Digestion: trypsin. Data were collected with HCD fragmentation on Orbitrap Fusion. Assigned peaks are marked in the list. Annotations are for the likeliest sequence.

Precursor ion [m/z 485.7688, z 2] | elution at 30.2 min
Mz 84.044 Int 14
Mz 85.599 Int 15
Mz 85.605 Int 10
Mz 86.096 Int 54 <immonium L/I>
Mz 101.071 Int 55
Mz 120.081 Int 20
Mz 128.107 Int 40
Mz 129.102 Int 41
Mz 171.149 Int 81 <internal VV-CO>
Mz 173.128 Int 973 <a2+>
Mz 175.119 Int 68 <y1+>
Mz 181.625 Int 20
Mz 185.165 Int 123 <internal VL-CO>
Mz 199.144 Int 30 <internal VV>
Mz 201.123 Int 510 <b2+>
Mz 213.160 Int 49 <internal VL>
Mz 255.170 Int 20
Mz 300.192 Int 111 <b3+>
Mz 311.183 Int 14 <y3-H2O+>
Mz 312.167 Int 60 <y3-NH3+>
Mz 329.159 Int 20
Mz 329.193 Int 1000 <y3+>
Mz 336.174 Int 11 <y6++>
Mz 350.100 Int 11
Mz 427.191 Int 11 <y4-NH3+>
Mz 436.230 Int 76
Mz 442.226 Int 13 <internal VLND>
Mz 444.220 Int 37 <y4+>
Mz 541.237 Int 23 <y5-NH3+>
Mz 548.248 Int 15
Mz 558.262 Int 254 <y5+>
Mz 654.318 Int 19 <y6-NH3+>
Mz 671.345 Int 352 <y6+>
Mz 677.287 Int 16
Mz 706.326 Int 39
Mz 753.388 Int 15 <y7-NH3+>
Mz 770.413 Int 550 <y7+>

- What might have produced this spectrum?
  TVVLNDPGR [0.99]

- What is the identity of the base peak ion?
  Ion y3+ is the peak at m/z 329.193: the last 3 residues (PGR), charge 1+.

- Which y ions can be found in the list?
  y1, y3, y4, y5, y6 and y7.

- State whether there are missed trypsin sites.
  Zero.

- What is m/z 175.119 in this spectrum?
  The peak at m/z 175.119 is y1+: the last residue (R), charge 1+.